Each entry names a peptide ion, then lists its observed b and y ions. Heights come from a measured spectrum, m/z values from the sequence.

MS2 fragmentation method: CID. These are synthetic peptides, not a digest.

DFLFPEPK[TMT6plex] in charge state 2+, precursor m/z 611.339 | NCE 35
263.103/60 "b2"
350.216/60 "y4 2+"
376.276/340 "y1"
423.750/190 "y5 2+"
473.328/110 "y2"
480.292/40 "y6 2+"
523.255/430 "b4"
699.424/999 "y4"
749.350/30 "b6"
846.492/50 "y5"

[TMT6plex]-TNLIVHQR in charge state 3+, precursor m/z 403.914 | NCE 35
175.119/60 "y1"
220.622/200 "y3 2+"
270.156/210 "y4 2+"
303.178/150 "y2"
326.698/80 "y5 2+"
331.218/20 "b1"
383.240/50 "y6 2+"
440.236/549 "y3"
445.261/240 "b2"
454.282/90 "b6 2+"
518.311/30 "b7 2+"
539.305/999 "y4"
558.345/939 "b3"
652.389/70 "y5"
671.429/300 "b4"
770.497/90 "b5"

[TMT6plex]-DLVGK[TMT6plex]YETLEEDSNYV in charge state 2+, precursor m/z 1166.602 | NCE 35
345.197/40 "b1"
458.281/40 "b2"
557.350/70 "b3"
614.371/20 "b4"
682.895/90 "b8 2+"
726.294/20 "y6"
739.437/100 "b9 2+"
803.958/270 "b10 2+"
859.920/20 "y12 2+"
868.480/220 "b11 2+"
925.993/999 "b12 2+"
968.421/10 "y8"
969.509/140 "b13 2+"
971.629/80 "b5"
1026.531/440 "b14 2+"
1108.062/649 "b15 2+"
1134.692/80 "b6"
1263.735/130 "b7"
1364.783/60 "b8"
1477.867/60 "b9"
1606.909/50 "b10"
1735.952/20 "b11"
1775.854/40 "y13"
1850.979/10 "b12"
1988.006/30 "y15"

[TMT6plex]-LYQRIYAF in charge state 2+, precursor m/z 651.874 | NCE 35
237.123/40 "y2"
343.254/230 "b1"
395.742/430 "b4 2+"
400.187/20 "y3"
452.284/160 "b5 2+"
506.318/190 "b2"
513.271/60 "y4"
533.816/320 "b6 2+"
569.335/999 "b7 2+"
634.376/200 "b3"
669.372/60 "y5"
790.477/40 "b4"
797.430/80 "y6"
903.561/40 "b5"
960.494/360 "y7"
1066.625/30 "b6"
1137.662/20 "b7"

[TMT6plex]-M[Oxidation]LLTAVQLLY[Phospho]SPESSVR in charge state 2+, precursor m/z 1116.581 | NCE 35
361.219/60 "y3"
377.206/170 "b1"
448.251/330 "y4"
490.290/170 "b2"
559.250/10 "y9 2+"
577.294/10 "y5"
603.374/350 "b3"
674.347/639 "y6"
704.421/200 "b4"
729.355/150 "y12 2+"
761.379/969 "y7"
775.459/360 "b5"
815.398/30 "y14 2+"
874.527/739 "b6"
928.482/60 "y16 2+"
1002.586/619 "b7"
1004.408/999 "y8"
1117.493/50 "y9"
1228.754/470 "b9"
1230.577/659 "y10"
1358.635/70 "y11"
1457.704/619 "y12"
1471.783/370 "b10"
1528.741/460 "y13"
1558.815/120 "b11"
1629.788/509 "y14"
1742.872/170 "y15"
1784.911/150 "b13"
1855.957/150 "y16"
1958.975/20 "b15"

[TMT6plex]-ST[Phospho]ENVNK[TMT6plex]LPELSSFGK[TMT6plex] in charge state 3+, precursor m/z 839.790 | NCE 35
317.202/40 "b1"
376.276/240 "y1"
377.718/10 "y5 2+"
433.297/160 "y2"
434.260/80 "y6 2+"
498.216/90 "b2"
547.308/70 "y8 2+"
580.366/120 "y3"
603.850/40 "y9 2+"
627.259/90 "b3"
656.339/300 "b7 2+"
667.398/190 "y4"
712.881/959 "b8 2+"
741.302/110 "b4"
754.430/350 "y5"
761.408/90 "b9 2+"
782.479/130 "y10 2+"
825.929/120 "b10 2+"
867.514/200 "y6"
882.471/120 "b11 2+"
889.035/120 "y12 2+"
946.056/280 "y13 2+"
954.413/40 "b6"
969.503/20 "b13 2+"
996.556/30 "y7"
1010.578/999 "y14 2+"
1043.037/60 "b14 2+"
1071.548/30 "b15 2+"
1093.609/919 "y8"
1101.085/20 "y15 2+"
1206.693/140 "y9"
1311.671/10 "b7"
1424.755/30 "b8"
1521.808/160 "b9"

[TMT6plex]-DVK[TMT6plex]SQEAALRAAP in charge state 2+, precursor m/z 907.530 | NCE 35
345.197/460 "b1"
414.246/20 "y4"
444.266/30 "b2"
463.756/140 "y9 2+"
527.330/30 "y5"
573.332/60 "b6 2+"
598.367/40 "y6"
608.851/70 "b7 2+"
644.369/150 "b8 2+"
669.404/210 "y7"
685.901/60 "y11 2+"
700.911/110 "b9 2+"
735.435/999 "y12 2+"
778.962/380 "b10 2+"
798.447/90 "y8"
801.523/200 "b3"
814.480/270 "b11 2+"
849.999/769 "b12 2+"
888.555/80 "b4"
926.505/30 "y9"
1013.537/100 "y10"
1016.614/50 "b5"
1145.657/170 "b6"
1216.694/50 "b7"
1287.731/50 "b8"
1370.795/40 "y11"
1400.815/30 "b9"
1469.864/110 "y12"

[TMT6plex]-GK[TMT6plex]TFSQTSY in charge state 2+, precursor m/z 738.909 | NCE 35
269.113/10 "y2"
287.192/10 "b1"
446.786/140 "b4 2+"
490.302/200 "b5 2+"
554.332/829 "b6 2+"
595.816/200 "y8 2+"
604.856/999 "b7 2+"
644.450/60 "b2"
648.372/749 "b8 2+"
745.497/30 "b3"
892.566/90 "b4"
979.598/90 "b5"
1107.656/100 "b6"
1190.625/20 "y8"
1208.704/20 "b7"

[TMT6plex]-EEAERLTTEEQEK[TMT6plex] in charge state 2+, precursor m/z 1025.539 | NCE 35
359.213/80 "b1"
376.276/410 "y1"
488.255/160 "b2"
505.318/110 "y2"
559.292/90 "b3"
633.377/380 "y3"
644.833/30 "b9 2+"
681.875/460 "y9 2+"
688.335/250 "b4"
709.354/50 "b10 2+"
746.396/40 "y10 2+"
762.419/519 "y4"
773.383/90 "b11 2+"
781.915/699 "y11 2+"
837.905/390 "b12 2+"
844.436/200 "b5"
846.436/999 "y12 2+"
891.462/110 "y5"
957.520/70 "b6"
992.510/220 "y6"
1058.568/90 "b7"
1093.557/200 "y7"
1159.616/70 "b8"
1206.641/280 "y8"
1288.658/340 "b9"
1362.743/240 "y9"
1417.701/470 "b10"
1491.785/50 "y10"
1545.759/130 "b11"
1562.822/80 "y11"
1674.802/450 "b12"
1691.865/60 "y12"

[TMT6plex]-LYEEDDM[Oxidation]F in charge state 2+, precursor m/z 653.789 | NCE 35
313.122/216 "y2"
343.254/350 "b1"
428.149/133 "y3"
506.318/300 "b2"
543.176/150 "y4"
635.360/999 "b3"
672.218/83 "y5"
764.403/583 "b4"
801.261/117 "y6"
879.430/333 "b5"
964.324/216 "y7"
994.457/699 "b6"
1141.492/450 "b7"

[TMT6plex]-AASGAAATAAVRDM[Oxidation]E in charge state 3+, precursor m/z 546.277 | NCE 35
295.096/45 "y2"
301.207/23 "b1"
368.668/45 "y6 2+"
372.244/45 "b2"
404.187/68 "y7 2+"
410.123/295 "y3"
454.711/182 "y8 2+"
459.276/136 "b3"
490.229/114 "y9 2+"
516.298/431 "b4"
525.748/999 "y10 2+"
561.266/45 "y11 2+"
566.224/431 "y4"
587.335/454 "b5"
589.777/68 "y12 2+"
614.354/795 "b12 2+"
633.293/45 "y13 2+"
658.372/227 "b6"
665.292/659 "y5"
668.812/45 "y14 2+"
671.867/136 "b13 2+"
729.409/340 "b7"
736.329/795 "y6"
745.385/568 "b14 2+"
807.367/250 "y7"
830.457/45 "b8"
908.414/68 "y8"

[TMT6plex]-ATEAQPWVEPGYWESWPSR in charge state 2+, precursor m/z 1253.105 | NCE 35
359.204/34 "y3"
402.255/45 "b2"
531.298/238 "b3"
545.283/23 "y4"
584.265/11 "y9 2+"
602.335/250 "b4"
632.315/159 "y5"
632.791/79 "y10 2+"
730.393/999 "b5"
761.358/57 "y6"
827.446/34 "b6"
888.412/45 "y14 2+"
947.437/91 "y7"
1013.525/193 "b7"
1110.500/45 "y8"
1112.594/329 "b8"
1167.522/57 "y9"
1241.636/216 "b9"
1264.575/704 "y10"
1393.617/307 "y11"
1395.711/79 "b11"
1492.686/114 "y12"
1558.774/34 "b12"
1678.765/45 "y13"
1775.818/726 "y14"
1873.896/34 "b14"
1903.876/23 "y15"
1974.913/68 "y16"